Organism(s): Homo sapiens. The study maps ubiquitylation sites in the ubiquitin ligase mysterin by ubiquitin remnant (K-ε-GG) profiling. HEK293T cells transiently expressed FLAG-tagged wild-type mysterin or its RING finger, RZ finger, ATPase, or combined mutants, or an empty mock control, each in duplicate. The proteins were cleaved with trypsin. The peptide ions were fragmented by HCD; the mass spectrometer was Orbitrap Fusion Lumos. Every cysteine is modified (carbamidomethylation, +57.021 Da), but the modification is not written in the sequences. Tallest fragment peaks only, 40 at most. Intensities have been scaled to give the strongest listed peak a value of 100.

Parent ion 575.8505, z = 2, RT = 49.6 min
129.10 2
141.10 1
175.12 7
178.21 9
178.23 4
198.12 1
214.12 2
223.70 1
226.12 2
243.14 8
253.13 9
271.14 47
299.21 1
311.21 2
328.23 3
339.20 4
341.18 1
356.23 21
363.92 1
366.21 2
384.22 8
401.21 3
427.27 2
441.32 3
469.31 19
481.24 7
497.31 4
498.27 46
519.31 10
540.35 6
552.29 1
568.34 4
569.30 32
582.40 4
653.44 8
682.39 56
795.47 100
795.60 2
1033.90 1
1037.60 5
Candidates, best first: {"IK[GG]IIAPPER": "high"}
Modified residues: a diglycine remnant of ubiquitin on K2; Calculated mass: 1149.6870 Da; Matched intensity: 74%; Bond coverage: 7 of 8; Precursor neutral mass: 1149.686 Da
Fragment assignments: {"175.12": "y1", "328.23": "a2", "339.20": "b2-NH3", "356.23": "b2", "401.21": "y3", "441.32": "a3", "469.31": "b3", "481.24": "y4-NH3", "498.27": "y4", "519.31": "y8²⁺", "540.35": "internal K[GG]IIA", "569.30": "y5", "582.40": "b4", "653.44": "b5", "682.39": "y6", "795.47": "y7", "1037.60": "y8"}